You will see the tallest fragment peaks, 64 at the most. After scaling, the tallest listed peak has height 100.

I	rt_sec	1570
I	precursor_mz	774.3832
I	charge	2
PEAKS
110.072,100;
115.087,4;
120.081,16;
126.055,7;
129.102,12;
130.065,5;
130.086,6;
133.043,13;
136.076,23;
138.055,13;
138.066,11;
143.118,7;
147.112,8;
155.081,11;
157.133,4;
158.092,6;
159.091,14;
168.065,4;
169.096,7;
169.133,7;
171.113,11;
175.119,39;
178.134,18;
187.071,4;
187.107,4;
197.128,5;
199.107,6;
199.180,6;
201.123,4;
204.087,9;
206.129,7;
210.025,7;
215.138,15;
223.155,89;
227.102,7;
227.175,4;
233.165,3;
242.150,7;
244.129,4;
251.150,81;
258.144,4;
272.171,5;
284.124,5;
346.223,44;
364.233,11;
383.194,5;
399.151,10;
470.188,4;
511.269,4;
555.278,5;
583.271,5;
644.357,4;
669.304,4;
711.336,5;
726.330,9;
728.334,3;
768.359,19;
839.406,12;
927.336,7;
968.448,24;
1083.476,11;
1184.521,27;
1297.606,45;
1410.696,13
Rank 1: HLITDELGYVCER
Est. probability: 99%
Also possible: none in contention
Formula: C67H106N18O22S
Error: +4.4 ppm
Matched intensity: 66%
Backbone bonds with an ion: 9 of 12
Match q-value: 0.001
From protein: SREBP regulating gene protein (SPRING1, Q9H741)
Organism: Homo sapiens
Residues whose order the peaks leave open: Y9-E12
Peak labels: 175.119 y(1); 669.304 y(5); 726.330 y(6); 839.406 y(7); 968.448 y(8); 1083.476 y(9); 1184.521 y(10); 1297.606 y(11); 1410.696 y(12); 251.150 b(2); 364.233 b(3); 158.092 y(1)-NH3; 346.223 b(3)-H2O; 223.155 a(2); 143.118 int(LG-CO); 171.113 int(LG); 197.128 int(IT-H2O); 199.180 int(LI-CO); 215.138 int(IT); 227.175 int(LI); 110.072 imm H; 136.076 imm Y

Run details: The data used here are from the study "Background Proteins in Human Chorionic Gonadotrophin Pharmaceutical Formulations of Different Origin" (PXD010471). Organism(s): Homo sapiens. The digestion used trypsin. For these measurements the instrument was Q Exactive and fragmentation was done by HCD.